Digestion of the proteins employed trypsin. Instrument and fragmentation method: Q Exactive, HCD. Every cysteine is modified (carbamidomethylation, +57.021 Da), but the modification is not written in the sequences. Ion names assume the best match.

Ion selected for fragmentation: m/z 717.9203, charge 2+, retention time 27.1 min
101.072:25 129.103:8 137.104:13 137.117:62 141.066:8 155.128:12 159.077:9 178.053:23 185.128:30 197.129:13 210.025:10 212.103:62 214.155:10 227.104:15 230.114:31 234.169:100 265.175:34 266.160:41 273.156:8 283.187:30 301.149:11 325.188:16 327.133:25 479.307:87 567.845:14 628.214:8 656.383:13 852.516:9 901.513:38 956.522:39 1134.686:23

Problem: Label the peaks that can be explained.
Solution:
234.169 int(PK[+8.0142])
479.307 y4
137.117 y1-H2O
212.103 b3-H2O
266.160 y2-NH3
956.522 b10
901.513 y8
265.175 y2-H2O
230.114 b3
283.187 y2
101.072 Imm-Q
1134.686 y10
325.188 int(PVQ)
227.104 int(PE)
567.845 y10^2
197.129 int(PV)
656.383 int(PK[+8.0142]PEPV)
155.128 y1
301.149 b4
159.077 b2
273.156 a4
141.066 b2-H2O

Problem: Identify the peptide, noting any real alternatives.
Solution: ASAAPK[+8.0142]PEPVPVQK[+8.0142] - 0.99

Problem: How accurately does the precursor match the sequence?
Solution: The error is +3.3 ppm, given a calculated m/z of 717.9179.

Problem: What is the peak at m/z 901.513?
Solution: m/z 901.513 represents y8, namely the last 8 residues (PEPVPVQK), charge 1+.

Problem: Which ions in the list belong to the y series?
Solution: y1, y2, y4, y8 and y10.

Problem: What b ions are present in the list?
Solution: b2, b3, b4 and b10.